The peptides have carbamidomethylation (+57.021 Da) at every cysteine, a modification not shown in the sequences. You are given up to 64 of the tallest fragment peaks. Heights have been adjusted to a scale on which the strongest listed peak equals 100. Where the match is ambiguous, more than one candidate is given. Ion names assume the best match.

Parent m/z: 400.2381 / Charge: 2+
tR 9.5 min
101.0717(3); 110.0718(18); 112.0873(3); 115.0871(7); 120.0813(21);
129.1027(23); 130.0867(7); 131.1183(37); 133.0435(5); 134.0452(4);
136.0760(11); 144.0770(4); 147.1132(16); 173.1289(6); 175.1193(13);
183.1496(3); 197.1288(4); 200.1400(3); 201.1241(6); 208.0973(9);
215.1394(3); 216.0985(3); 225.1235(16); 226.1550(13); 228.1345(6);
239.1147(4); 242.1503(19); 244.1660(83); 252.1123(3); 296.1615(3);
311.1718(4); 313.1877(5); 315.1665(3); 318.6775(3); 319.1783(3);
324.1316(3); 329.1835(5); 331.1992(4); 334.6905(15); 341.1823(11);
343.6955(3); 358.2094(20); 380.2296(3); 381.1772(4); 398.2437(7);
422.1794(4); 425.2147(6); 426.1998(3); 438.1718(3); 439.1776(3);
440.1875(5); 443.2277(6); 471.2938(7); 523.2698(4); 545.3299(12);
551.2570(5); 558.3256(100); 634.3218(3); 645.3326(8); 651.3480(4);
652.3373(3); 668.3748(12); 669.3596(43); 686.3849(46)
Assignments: 147.1132 y1 +K | 244.1660 y2 +P | 358.2094 y3 +N | 471.2938 y4 +L | 558.3256 y5 +S | 686.3849 y6 +Q | 343.6955 y6 2+ | 242.1503 b2 +IQ | 329.1835 b3 +S | 129.1027 y1-H2O | 130.0867 y1-NH3 | 226.1550 y2-H2O | 341.1823 y3-NH3 | 668.3748 y6-H2O | 669.3596 y6-NH3 | 334.6905 y6-H2O 2+ | 225.1235 b2-NH3 | 311.1718 b3-H2O | 173.1289 int SL-CO | 200.1400 int LN-CO | 201.1241 int SL | 216.0985 int QS | 228.1345 int LN | 315.1665 int SLN | 443.2277 int QSLN | 101.0717 Imm-Q
First choice: IQSLNPK
Confidence: 99%
Other candidates: none found
Share of listed intensity explained: 66% | Bond coverage: 6 of 6 | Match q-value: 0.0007 | Organism: Plasmodium falciparum

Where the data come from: Sampled organism(s): Plasmodium falciparum 3D7. The sample: strain: 3D7; material: gametocytes; extract: acid-extracted histones, in-gel digest. The digestion used trypsin. The mass spectrometer was Q Exactive Plus.